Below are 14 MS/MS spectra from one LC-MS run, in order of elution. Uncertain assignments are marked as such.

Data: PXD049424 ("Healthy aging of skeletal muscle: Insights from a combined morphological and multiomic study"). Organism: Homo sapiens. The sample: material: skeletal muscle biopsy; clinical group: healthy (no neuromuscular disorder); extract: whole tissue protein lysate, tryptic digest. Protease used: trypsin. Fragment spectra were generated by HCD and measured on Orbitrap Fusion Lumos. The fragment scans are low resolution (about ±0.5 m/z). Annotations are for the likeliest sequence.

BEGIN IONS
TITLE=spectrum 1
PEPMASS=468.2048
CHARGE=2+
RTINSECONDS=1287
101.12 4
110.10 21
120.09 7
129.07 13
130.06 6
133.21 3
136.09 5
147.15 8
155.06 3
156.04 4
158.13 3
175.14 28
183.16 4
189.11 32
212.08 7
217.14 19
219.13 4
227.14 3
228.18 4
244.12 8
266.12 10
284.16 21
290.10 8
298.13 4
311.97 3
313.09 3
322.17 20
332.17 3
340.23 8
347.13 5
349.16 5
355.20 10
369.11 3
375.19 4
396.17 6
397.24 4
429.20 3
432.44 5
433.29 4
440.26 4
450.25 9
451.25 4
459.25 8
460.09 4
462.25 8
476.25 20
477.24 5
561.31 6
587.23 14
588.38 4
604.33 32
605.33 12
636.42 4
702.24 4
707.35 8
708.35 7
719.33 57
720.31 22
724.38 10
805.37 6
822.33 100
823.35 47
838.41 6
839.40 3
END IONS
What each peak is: 175.14 is y1 | 290.10 is y2 | 476.25 is y3 | 604.33 is y4 | 719.33 is y5 | 822.33 is y6 | 217.14 is b2 | 332.17 is b3 | 158.13 is y1-NH3 | 587.23 is y4-NH3 | 805.37 is y6-NH3 | 189.11 is a2 | 477.24 is y3 M+1 | 588.38 is y4-NH3 M+1 | 605.33 is y4 M+1 | 720.31 is y5 M+1 | 823.35 is y6 M+1
Proposed peptide: ICDQWDR
Reliability: 90%

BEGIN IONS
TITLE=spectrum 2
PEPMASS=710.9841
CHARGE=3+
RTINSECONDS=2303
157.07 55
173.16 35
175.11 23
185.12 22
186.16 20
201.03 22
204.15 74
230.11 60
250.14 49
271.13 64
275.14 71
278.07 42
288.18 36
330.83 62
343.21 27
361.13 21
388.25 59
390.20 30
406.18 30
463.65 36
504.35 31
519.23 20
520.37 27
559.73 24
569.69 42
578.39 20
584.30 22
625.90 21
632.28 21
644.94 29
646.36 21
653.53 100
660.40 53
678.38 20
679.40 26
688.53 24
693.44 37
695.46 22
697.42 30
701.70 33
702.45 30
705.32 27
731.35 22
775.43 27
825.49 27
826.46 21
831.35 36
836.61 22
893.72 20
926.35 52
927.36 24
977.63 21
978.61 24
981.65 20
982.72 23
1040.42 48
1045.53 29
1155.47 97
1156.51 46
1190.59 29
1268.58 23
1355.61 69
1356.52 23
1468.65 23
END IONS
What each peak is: 204.15 is y2 | 275.14 is y3 | 390.20 is y4 | 504.35 is y5 | 660.40 is y6 | 330.83 is y6^2+ | 775.43 is y7 | 388.25 is y7^2+ | 926.35 is y8 | 463.65 is y8^2+ | 1040.42 is y9 | 1155.47 is y10 | 578.39 is y10^2+ | 1268.58 is y11 | 1355.61 is y12 | 678.38 is y12^2+ | 1468.65 is y13 | 157.07 is b2 | 271.13 is b3 | 625.90 is y11-H2O^2+ | 646.36 is b6-NH3 | 406.18 is a4 | 705.32 is precursor-H2O^3+ | 927.36 is y8 M+1 | 1156.51 is y10 M+1
Proposed peptide: GVNYTQLSIDNC[+47.9847]DRNDAGK
Reliability: 40%
Lower-ranked matches: other (60%)

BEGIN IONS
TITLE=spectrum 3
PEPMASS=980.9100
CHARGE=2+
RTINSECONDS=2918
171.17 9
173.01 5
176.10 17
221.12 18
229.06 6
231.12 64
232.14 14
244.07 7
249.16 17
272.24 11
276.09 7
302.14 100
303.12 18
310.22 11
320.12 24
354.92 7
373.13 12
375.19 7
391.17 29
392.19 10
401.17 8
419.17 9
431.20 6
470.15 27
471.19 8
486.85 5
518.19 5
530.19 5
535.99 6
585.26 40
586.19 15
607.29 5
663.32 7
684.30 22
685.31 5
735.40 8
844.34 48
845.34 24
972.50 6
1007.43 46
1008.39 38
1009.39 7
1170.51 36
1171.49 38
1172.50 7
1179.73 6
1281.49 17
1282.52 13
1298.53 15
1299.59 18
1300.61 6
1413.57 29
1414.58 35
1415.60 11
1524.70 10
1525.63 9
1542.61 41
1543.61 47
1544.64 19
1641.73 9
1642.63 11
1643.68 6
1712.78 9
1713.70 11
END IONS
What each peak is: 844.34 is y7 | 1007.43 is y8 | 1170.51 is y9 | 1298.53 is y10 | 1413.57 is y11 | 1542.61 is y12 | 1641.73 is y13 | 1712.78 is y14 | 249.16 is b2 | 320.12 is b3 | 419.17 is b4 | 663.32 is b6 | 244.07 is y2-NH3 | 1281.49 is y10-NH3 | 231.12 is b2-H2O | 302.14 is b3-H2O | 401.17 is b4-H2O | 530.19 is b5-H2O | 221.12 is a2 | 391.17 is a4 | 845.34 is y7 M+1 | 1282.52 is y10-NH3 M+1 | 1543.61 is y12 M+1 | 1642.63 is y13 M+1 | 1713.70 is y14 M+1
Proposed peptide: FTAVEDQYYCVDCYKN
Reliability: 90%

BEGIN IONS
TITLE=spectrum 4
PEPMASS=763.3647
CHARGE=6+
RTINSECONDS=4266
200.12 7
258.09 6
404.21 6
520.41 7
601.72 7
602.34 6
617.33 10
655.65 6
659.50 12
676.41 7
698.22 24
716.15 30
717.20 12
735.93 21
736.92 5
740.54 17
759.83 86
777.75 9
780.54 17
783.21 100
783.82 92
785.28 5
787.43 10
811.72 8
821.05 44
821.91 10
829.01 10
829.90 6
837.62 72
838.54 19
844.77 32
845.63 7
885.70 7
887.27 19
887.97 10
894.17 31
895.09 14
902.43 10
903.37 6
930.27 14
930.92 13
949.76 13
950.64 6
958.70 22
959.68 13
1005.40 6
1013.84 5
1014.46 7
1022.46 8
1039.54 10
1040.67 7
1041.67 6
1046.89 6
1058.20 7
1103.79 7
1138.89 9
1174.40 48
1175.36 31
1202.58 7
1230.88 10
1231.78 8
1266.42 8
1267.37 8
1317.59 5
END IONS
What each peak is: 404.21 is y3 | 617.33 is y5 | 787.43 is y7 | 902.43 is y8 | 1039.54 is y9 | 1202.58 is y10 | 601.72 is y10^2+ | 1317.59 is y11 | 659.50 is y11^2+ | 780.54 is y13^2+ | 837.62 is y14^2+ | 894.17 is y15^2+ | 958.70 is y16^2+ | 1058.20 is y18^2+ | 1103.79 is b19^2+ | 1138.89 is b20^2+ | 759.83 is b20^3+ | 1174.40 is b21^2+ | 783.82 is b21^3+ | 1230.88 is b22^2+ | 821.05 is b22^3+ | 844.77 is b23^3+ | 698.22 is y6-H2O | 716.15 is y6 or y12^2+ | 903.37 is y8 M+1 | 1040.67 is y9 M+1
Proposed peptide: KHEAFESDLAAHQDRVEQ[Deamidated]IAAIAQELNELDYHDAVNVNDR
Reliability: 30%
Lower-ranked matches: KHEAFESDLAAHQ[Deamidated]DRVEQIAAIAQELNELDYHDAVNVNDR (30%); KHEAFESDLAAHQDRVEQIAAIAQELN[Deamidated]ELDYHDAVNVNDR (5%); KHEAFESDLAAHQDR[Deamidated]VEQIAAIAQELNELDYHDAVNVNDR (5%); other (30%)
Localization is not certain.

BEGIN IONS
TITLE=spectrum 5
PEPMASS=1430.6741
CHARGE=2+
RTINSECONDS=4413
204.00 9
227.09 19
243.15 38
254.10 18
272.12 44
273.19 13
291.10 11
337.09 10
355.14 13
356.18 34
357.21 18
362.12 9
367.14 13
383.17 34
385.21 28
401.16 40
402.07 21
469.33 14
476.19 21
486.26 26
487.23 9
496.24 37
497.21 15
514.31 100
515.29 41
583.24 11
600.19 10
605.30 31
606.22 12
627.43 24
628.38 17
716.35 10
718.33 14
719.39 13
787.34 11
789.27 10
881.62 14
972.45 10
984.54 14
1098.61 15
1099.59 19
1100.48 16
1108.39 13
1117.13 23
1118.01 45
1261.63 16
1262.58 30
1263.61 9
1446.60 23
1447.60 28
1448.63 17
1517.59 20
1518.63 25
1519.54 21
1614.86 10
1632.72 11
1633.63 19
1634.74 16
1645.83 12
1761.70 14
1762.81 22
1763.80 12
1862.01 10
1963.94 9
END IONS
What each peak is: 204.00 is y2 | 291.10 is y3 | 362.12 is y4 | 476.19 is y5 | 605.30 is y6 | 718.33 is y7 | 984.54 is y9 | 1261.63 is y11 | 1446.60 is y13 | 1517.59 is y14 | 1632.72 is y15 | 1761.70 is y16 | 1117.13 is y21^2+ | 272.12 is b3 | 385.21 is b4 | 514.31 is b5 | 627.43 is b6 | 1098.61 is b11 | 972.45 is y18-H2O^2+ | 254.10 is b3-H2O | 367.14 is b4-H2O | 496.24 is b5-H2O | 486.26 is a5 | 497.21 is b5-H2O M+1 | 515.29 is b5 M+1 | 606.22 is y6 M+1
Proposed peptide: SAILEIPSSTVEDAGQYNCYIENASGK at M+1
Reliability: 85%
Lower-ranked matches: other (15%)

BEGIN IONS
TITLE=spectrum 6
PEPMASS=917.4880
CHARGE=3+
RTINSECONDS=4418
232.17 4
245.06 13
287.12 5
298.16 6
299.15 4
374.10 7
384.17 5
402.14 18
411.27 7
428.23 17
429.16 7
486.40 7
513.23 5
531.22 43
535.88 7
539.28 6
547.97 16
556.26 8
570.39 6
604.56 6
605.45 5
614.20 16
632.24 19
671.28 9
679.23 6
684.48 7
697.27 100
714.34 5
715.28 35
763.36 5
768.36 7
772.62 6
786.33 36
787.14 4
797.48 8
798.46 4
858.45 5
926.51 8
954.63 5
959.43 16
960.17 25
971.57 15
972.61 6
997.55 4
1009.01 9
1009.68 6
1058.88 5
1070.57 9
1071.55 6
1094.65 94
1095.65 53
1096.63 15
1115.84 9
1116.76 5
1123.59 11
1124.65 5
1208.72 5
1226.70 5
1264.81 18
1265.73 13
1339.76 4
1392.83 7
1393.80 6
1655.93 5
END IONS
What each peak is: 232.17 is y2 | 428.23 is y4 | 556.26 is y5 | 684.48 is y6 | 797.48 is y7 | 926.51 is y8 | 997.55 is y9 | 1094.65 is y10 | 547.97 is y10^2+ | 604.56 is y11^2+ | 1264.81 is y12 | 697.27 is y13^2+ | 714.34 is b6 | 858.45 is b8 | 971.57 is b9 | 486.40 is b9^2+ | 1070.57 is b10 | 535.88 is b10^2+ | 772.62 is b15^2+ | 411.27 is y4-NH3 | 539.28 is y5-NH3 | 1226.70 is b12-H2O | 1339.76 is b13-H2O | 763.36 is b15-H2O^2+ | 798.46 is y7 M+1 | 972.61 is b9 M+1 | 1071.55 is b10 M+1 | 1095.65 is y10 M+1 | 1265.73 is y12 M+1
Proposed peptide: QLHTAYSGLVSSLQ[Deamidated]GLPAELQQPVGR
Reliability: 60%
Lower-ranked matches: QLHTAYSGLVSSLQGLPAELQQPVGR at M+1 (25%); other (15%)
The extra dalton could be deamidation or an isotope peak.

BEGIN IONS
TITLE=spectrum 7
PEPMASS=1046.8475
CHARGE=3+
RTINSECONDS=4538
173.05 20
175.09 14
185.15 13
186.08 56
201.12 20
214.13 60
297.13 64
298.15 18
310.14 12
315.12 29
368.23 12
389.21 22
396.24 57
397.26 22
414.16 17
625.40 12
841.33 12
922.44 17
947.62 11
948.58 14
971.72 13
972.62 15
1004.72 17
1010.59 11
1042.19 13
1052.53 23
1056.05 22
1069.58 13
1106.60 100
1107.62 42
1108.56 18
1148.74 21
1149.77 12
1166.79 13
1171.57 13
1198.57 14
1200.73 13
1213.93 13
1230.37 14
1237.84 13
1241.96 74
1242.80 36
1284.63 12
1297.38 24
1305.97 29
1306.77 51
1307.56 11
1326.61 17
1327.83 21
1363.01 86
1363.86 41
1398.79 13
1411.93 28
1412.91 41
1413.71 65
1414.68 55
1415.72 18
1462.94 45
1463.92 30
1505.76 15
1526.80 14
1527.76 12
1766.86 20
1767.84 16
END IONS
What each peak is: 175.09 is y1 | 625.40 is y4 | 922.44 is y7 | 1106.60 is y9 | 1326.61 is y11 | 1413.71 is y12 | 1526.80 is y13 | 1766.86 is y15 | 948.58 is y16^2+ | 1148.74 is y20^2+ | 1241.96 is y22^2+ | 1305.97 is y23^2+ | 1363.01 is y24^2+ | 1462.94 is y26^2+ | 214.13 is b2 | 315.12 is b3 | 414.16 is b4 | 1297.38 is y23-H2O^2+ | 297.13 is b3-H2O | 396.24 is b4-H2O | 1010.59 is b10-H2O | 1198.57 is b23-H2O^2+ | 186.08 is a2 | 1107.62 is y9 M+1 | 1414.68 is y12 M+1 | 1527.76 is y13 M+1 | 1767.84 is y15 M+1
Proposed peptide: NVTVIEGESVTLECHISGYPSPTVTWYR at M+1
Reliability: 90%

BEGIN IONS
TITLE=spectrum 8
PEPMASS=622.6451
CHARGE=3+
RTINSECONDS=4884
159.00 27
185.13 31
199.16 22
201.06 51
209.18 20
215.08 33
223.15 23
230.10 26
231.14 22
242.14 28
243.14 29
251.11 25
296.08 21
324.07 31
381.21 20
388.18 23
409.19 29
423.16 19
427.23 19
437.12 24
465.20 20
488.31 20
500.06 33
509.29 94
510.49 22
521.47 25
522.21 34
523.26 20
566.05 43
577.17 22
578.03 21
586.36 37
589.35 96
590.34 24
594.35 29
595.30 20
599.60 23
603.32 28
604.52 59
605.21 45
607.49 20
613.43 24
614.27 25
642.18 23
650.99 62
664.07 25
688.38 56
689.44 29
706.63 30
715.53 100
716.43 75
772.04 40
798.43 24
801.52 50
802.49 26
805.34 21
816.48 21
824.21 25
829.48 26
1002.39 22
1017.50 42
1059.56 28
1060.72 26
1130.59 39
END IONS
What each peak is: 488.31 is y4 | 589.35 is y5 | 688.38 is y6 | 801.52 is y7 | 465.20 is y8^2+ | 522.21 is y9^2+ | 586.36 is y10^2+ | 650.99 is y11^2+ | 715.53 is y12^2+ | 772.04 is y13^2+ | 829.48 is y14^2+ | 209.18 is b2 | 324.07 is b3 | 437.12 is b4 | 566.05 is b5 | 824.21 is b7 | 243.14 is y2-NH3 | 296.08 is a3 | 409.19 is a4 | 590.34 is y5 M+1 | 689.44 is y6 M+1 | 802.49 is y7 M+1
Proposed peptide: C[+47.9847]GDLEEELKIVTNNLK
Reliability: 40%
Lower-ranked matches: other (60%)

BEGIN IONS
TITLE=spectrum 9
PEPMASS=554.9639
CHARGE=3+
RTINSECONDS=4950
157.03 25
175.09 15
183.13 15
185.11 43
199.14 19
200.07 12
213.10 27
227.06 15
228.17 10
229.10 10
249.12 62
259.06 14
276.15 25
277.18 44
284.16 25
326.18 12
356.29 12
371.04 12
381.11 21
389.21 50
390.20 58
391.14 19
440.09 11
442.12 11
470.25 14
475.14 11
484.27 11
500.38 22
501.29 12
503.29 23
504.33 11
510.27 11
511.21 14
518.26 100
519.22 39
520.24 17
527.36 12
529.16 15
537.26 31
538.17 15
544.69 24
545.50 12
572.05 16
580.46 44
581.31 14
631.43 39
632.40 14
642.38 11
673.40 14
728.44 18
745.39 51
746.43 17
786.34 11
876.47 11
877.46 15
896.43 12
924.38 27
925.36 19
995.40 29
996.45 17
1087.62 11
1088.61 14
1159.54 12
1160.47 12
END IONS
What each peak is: 175.09 is y1 | 276.15 is y2 | 389.21 is y3 | 518.26 is y4 | 631.43 is y5 | 877.46 is y7 | 1160.47 is y10 | 580.46 is y10^2+ | 277.18 is b2 | 390.20 is b3 | 503.29 is b4 | 786.34 is b7 | 157.03 is y1-H2O | 249.12 is a2 | 259.06 is y2-NH3 or b2-H2O | 391.14 is b3 M+1 | 519.22 is y4 M+1 | 632.40 is y5 M+1
Proposed peptide: YILLPDAMN[Deamidated]IELTR
Reliability: 85%
Lower-ranked matches: other (15%)
Cleavages seen: 9 of 13

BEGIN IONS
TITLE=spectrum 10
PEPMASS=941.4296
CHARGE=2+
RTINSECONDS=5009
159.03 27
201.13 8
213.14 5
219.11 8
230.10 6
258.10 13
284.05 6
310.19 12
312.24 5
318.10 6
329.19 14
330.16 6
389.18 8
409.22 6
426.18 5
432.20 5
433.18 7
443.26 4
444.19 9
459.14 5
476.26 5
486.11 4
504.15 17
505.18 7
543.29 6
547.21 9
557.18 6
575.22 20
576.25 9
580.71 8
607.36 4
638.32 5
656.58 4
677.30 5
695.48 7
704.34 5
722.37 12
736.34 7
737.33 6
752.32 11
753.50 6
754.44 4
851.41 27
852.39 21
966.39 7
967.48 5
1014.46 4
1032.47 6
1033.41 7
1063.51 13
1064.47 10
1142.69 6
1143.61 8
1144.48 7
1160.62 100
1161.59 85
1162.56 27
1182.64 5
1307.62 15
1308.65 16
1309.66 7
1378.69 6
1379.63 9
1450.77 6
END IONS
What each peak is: 310.19 is y2 | 638.32 is y5 | 752.32 is y7 | 851.41 is y8 | 426.18 is y8^2+ | 966.39 is y9 | 1063.51 is y10 | 1160.62 is y11 | 580.71 is y11^2+ | 1307.62 is y12 | 1378.69 is y13 | 433.18 is b3 | 504.15 is b4 | 575.22 is b5 | 722.37 is b6 | 677.30 is y6-H2O | 1143.61 is y11-NH3 | 230.10 is b2-NH3 | 486.11 is b4-H2O | 557.18 is b5-H2O | 704.34 is b6-H2O | 1014.46 is b9-NH3 | 219.11 is a2 | 476.26 is a4 | 547.21 is a5 | 159.03 is Imm-W | 505.18 is b4 M+1 | 576.25 is b5 M+1 | 753.50 is y7 M+1 | 967.48 is y9 M+1 | 1064.47 is y10 M+1 | 1144.48 is y11-NH3 M+1 | 1161.59 is y11 M+1
Proposed peptide: N[Deamidated]MWAAFPPDVGGNVDYK
Reliability: 95%
Cleavages seen: 10 of 16

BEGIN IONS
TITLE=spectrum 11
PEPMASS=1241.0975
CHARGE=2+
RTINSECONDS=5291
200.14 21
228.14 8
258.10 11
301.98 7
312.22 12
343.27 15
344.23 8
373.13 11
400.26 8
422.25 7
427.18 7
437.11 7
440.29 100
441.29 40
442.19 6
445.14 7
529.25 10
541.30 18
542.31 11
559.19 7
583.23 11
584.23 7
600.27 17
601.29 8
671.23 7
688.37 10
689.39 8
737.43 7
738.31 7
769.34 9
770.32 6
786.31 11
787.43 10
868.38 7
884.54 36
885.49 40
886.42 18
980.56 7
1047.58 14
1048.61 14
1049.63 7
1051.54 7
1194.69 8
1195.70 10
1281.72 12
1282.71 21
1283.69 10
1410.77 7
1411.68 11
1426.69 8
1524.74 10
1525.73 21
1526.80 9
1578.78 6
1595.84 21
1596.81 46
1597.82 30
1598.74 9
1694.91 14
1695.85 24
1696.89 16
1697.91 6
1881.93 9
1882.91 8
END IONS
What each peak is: 440.29 is y4 | 541.30 is y5 | 688.37 is y6 | 884.54 is y8 | 1047.58 is y9 | 1194.69 is y10 | 1281.72 is y11 | 1410.77 is y12 | 1525.73 is y13 | 1596.81 is y14 | 1695.85 is y15 | 1881.93 is y16 | 400.26 is b4 | 529.25 is b5 | 600.27 is b6 | 786.31 is b7 | 885.49 is b8 | 1694.91 is b15 | 422.25 is y4-H2O | 1578.78 is y14-H2O | 583.23 is b6-NH3 | 769.34 is b7-NH3 | 868.38 is b8-NH3 | 200.14 is a2 | 343.27 is y3 or b3 | 441.29 is y4 M+1 | 601.29 is b6 M+1 | 886.42 is b8 M+1 | 1526.80 is y13 M+1 | 1597.82 is y14 M+1 | 1696.89 is y15 M+1 | 1882.91 is y16 M+1
Proposed peptide: NIDGEAWVAN[Deamidated]ESFYPVFTPPVK
Reliability: 80%
Lower-ranked matches: other (20%)

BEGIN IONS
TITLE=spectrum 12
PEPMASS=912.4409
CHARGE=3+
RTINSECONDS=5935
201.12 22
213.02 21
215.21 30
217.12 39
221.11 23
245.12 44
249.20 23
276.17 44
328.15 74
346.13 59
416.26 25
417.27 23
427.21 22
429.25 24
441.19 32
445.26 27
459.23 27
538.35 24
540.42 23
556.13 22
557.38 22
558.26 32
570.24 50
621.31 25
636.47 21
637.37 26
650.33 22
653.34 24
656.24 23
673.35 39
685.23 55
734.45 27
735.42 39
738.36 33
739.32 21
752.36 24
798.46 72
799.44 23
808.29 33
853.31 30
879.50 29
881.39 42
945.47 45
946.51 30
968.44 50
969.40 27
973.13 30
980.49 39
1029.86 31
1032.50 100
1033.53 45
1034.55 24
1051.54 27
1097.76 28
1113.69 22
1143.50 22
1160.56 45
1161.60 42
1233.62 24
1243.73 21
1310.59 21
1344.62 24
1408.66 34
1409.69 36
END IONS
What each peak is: 276.17 is y2 | 570.24 is y4 | 685.23 is y5 | 798.46 is y6 | 945.47 is y7 | 1032.50 is y8 | 1160.56 is y9 | 1408.66 is y11 | 245.12 is b2 | 346.13 is b3 | 459.23 is b4 | 558.26 is b5 | 673.35 is b6 | 1143.50 is y9-NH3 | 328.15 is b3-H2O | 752.36 is b7-H2O | 1310.59 is b13-NH3 | 217.12 is a2 | 799.44 is y6 M+1 | 946.51 is y7 M+1 | 1033.53 is y8 M+1 | 1161.60 is y9 M+1 | 1409.69 is y11 M+1
Proposed peptide: IMTLVDPN[Deamidated]GQGTVTFQSFIDFM[Oxidation]TR
Reliability: 50%
Lower-ranked matches: IMTLVDPNGQGTVTFQ[Deamidated]SFIDFM[Oxidation]TR (15%); IMTLVDPNGQ[Deamidated]GTVTFQSFIDFM[Oxidation]TR (10%); other (25%)
Localization is not certain.

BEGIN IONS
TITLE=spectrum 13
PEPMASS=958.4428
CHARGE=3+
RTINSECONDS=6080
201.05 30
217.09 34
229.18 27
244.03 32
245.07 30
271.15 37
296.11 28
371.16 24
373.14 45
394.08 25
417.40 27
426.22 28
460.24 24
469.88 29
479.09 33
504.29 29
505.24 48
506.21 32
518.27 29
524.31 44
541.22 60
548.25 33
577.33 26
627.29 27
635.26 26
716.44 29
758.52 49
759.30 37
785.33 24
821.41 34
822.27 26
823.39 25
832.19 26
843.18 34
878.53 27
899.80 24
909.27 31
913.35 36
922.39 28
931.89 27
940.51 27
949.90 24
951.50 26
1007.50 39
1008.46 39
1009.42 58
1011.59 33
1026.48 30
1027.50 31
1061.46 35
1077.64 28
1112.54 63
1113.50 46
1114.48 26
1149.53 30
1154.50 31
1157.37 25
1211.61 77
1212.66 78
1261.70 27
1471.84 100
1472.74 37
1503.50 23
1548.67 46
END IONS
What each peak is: 548.25 is y5 | 821.41 is y7 | 922.39 is y8 | 1009.42 is y9 | 505.24 is y9^2+ | 1112.54 is y10 | 1211.61 is y11 | 541.22 is b7 | 785.33 is b9 | 913.35 is b10 | 1026.48 is b11 | 1154.50 is b12 | 931.89 is b18^2+ | 460.24 is y4-NH3 | 1008.46 is b11-H2O | 1113.50 is y10 M+1
Proposed peptide: GPGGNSAPFQLQMFDIVCSTSWANTDK at M+2
Reliability: 90%

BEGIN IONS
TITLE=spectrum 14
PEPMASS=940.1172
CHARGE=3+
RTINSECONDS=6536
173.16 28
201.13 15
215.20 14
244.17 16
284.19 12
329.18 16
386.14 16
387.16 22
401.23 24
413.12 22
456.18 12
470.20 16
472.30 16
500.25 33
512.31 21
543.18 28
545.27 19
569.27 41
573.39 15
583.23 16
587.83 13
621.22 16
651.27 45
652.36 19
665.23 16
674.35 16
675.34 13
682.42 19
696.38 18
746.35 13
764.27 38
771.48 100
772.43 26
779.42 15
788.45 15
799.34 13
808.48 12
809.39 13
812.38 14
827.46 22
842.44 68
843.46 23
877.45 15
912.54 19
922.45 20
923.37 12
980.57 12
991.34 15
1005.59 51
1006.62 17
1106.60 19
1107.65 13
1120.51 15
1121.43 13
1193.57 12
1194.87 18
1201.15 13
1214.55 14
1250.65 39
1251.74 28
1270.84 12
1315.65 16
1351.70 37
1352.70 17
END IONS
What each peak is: 545.27 is y5 | 674.35 is y6 | 771.48 is y7 | 842.44 is y8 | 1005.59 is y9 | 1106.60 is y10 | 1193.57 is y11 | 1250.65 is y12 | 1351.70 is y13 | 215.20 is b2 | 387.16 is b4 | 500.25 is b5 | 651.27 is b6 | 764.27 is b7 | 877.45 is b8 | 991.34 is b9 | 1120.51 is b10 | 746.35 is b7-H2O | 244.17 is a3 | 472.30 is a5 | 652.36 is b6 M+1 | 772.43 is y7 M+1 | 843.46 is y8 M+1 | 1006.62 is y9 M+1 | 1107.65 is y10 M+1 | 1121.43 is b10 M+1 | 1251.74 is y12 M+1 | 1352.70 is y13 M+1
Proposed peptide: VDGDIC[+47.9847]LLNEFSITGSTYAPEGEVLK
Reliability: 40%
Lower-ranked matches: other (60%)